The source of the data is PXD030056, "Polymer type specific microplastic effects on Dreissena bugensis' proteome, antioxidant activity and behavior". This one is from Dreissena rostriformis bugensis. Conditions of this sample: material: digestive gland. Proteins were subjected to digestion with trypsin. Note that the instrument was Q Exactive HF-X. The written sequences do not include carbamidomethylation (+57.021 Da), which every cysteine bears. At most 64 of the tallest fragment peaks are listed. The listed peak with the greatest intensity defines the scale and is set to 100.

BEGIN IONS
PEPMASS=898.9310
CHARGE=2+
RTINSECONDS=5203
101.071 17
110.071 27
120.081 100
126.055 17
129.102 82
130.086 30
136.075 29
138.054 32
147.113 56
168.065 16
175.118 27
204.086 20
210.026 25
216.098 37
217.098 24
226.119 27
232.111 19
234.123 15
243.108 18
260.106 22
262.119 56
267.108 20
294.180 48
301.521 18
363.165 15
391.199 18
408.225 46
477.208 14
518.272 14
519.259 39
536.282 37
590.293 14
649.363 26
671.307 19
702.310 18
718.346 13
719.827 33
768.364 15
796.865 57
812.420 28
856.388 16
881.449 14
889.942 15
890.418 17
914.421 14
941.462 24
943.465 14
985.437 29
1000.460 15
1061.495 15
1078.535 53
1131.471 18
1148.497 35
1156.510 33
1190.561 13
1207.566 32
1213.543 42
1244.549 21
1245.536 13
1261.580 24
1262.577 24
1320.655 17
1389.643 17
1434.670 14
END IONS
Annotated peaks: 101.071 [Imm-Q]; 110.071 [Imm-H]; 120.081 [Imm-F]; 129.102 [y1-H2O]; 130.086 [y1-NH3]; 136.075 [Imm-Y]; 147.113 [y1]; 216.098 [NT internal]; 234.123 [a2]; 243.108 [QN internal]; 262.119 [b2]; 267.108 [EH internal]; 294.180 [y2]; 363.165 [b3]; 391.199 [y3-NH3]; 408.225 [y3]; 477.208 [b4]; 518.272 [y4-H2O]; 519.259 [y4-NH3]; 536.282 [y4]; 590.293 [b5]; 649.363 [y5]; 702.310 [b6-NH3]; 768.364 [y12++]; 812.420 [y6]; 856.388 [b7]; 889.942 [prec-H2O++]; 890.418 [prec-NH3++]; 941.462 [y7]; 985.437 [b8]; 1061.495 [y8-NH3]; 1078.535 [y8]; 1131.471 [b9-NH3]; 1148.497 [b9]; 1190.561 [y9-NH3]; 1207.566 [y9]; 1244.549 [b10-NH3]; 1261.580 [b10]; 1262.577 [b10 isotope]; 1320.655 [y10]; 1389.643 [b11]
Likeliest peptide: FNTNLEHEYIQNFK
Reliability: very strong
Modifications: none; Molecular formula: C82H117N21O25; Precursor error: -3.1 ppm; Matched intensity: 69%; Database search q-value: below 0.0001; Order not fixed by the main ion series: F1-N2